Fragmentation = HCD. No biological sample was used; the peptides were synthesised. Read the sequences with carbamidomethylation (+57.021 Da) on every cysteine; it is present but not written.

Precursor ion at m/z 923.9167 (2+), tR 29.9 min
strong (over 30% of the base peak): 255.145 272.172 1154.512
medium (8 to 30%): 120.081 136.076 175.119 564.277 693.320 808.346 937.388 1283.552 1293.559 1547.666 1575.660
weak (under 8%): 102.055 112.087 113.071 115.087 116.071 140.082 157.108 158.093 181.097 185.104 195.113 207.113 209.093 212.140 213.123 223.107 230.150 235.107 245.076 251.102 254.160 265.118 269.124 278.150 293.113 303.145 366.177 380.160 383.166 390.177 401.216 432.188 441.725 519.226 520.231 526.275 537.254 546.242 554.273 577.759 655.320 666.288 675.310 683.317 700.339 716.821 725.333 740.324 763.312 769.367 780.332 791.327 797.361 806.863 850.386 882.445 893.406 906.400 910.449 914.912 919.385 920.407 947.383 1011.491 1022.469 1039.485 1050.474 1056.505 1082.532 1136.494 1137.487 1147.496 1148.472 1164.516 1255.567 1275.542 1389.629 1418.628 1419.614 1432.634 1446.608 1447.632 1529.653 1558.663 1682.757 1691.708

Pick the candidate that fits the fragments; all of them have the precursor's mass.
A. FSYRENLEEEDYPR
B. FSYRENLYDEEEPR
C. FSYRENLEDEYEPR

FSYRENLEDEYEPR, option C. Matched fragment ions of the b and y series: 17 for A, 18 for B and 24 for C.

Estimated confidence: almost certain
Identified fragments: [(102.055, "imm E"), (112.087, "imm R-NH3"), (120.081, "imm F"), (136.076, "imm Y"), (157.108, "y1-H2O"), (158.093, "y1-NH3"), (175.119, "y1"), (207.113, "a2"), (223.107, "SY-CO internal"), (235.107, "b2"), (245.076, "ED internal"), (251.102, "SY internal"), (254.160, "y2-H2O"), (255.145, "y2-NH3"), (265.118, "EY-CO internal"), (272.172, "y2"), (293.113, "EY internal"), (380.160, "b3-H2O"), (401.216, "y3"), (526.275, "a4"), (554.273, "b4"), (564.277, "y4"), (577.759, "b9^2"), (655.320, "a5"), (666.288, "b5-NH3"), (675.310, "y5-H2O"), (683.317, "b5"), (693.320, "y5"), (716.821, "y11-NH3^2"), (725.333, "y11^2"), (769.367, "a6"), (780.332, "b6-NH3"), (791.327, "y6-NH3"), (797.361, "b6"), (806.863, "y12^2"), (808.346, "y6"), (850.386, "y13^2"), (882.445, "a7"), (910.449, "b7"), (914.912, "parent-H2O^2"), (919.385, "y7-H2O"), (937.388, "y7"), (1011.491, "a8"), (1039.485, "b8"), (1050.474, "y8"), (1136.494, "b9-H2O"), (1137.487, "b9-NH3"), (1147.496, "y9-NH3"), (1154.512, "b9"), (1164.516, "y9"), (1255.567, "a10"), (1275.542, "y10-H2O"), (1283.552, "b10"), (1293.559, "y10"), (1418.628, "a11"), (1432.634, "y11-NH3"), (1446.608, "b11"), (1547.666, "a12"), (1575.660, "b12")]